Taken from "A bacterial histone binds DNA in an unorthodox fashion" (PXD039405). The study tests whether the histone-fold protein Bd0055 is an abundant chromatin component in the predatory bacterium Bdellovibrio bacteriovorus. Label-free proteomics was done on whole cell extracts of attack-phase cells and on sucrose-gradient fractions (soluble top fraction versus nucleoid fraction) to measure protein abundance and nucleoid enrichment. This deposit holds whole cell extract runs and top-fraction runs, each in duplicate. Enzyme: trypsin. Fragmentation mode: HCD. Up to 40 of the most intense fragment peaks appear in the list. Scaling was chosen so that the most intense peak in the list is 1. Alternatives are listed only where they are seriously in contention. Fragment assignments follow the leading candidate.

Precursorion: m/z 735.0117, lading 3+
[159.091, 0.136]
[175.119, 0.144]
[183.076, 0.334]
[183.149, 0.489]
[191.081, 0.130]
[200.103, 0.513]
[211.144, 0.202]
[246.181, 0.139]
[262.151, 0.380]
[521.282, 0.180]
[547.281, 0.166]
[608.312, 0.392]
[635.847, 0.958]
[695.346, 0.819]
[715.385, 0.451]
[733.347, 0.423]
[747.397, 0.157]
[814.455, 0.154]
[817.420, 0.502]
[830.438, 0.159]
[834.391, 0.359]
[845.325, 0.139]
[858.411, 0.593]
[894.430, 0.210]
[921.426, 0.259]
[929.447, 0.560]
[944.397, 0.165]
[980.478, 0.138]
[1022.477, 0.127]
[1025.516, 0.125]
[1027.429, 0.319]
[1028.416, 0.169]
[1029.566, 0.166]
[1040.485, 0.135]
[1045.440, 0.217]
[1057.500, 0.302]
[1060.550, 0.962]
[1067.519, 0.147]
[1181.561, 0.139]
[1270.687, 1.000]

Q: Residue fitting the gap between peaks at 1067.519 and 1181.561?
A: Difference 114.042, in line with asparagine (N) (residue mass 114.043).

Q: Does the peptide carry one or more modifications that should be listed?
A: The answer is no.

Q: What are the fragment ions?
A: 175.119 (y1), 262.151 (y2), 547.281 (y5), 733.347 (y7), 834.391 (y8), 921.426 (y9), 1022.477 (y10), 817.420 (b7), 980.478 (b8), 1067.519 (b9), 1181.561 (b10)

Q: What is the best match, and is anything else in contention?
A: FRLEGVDYSNTSTGEGLDSR (very high, 99%)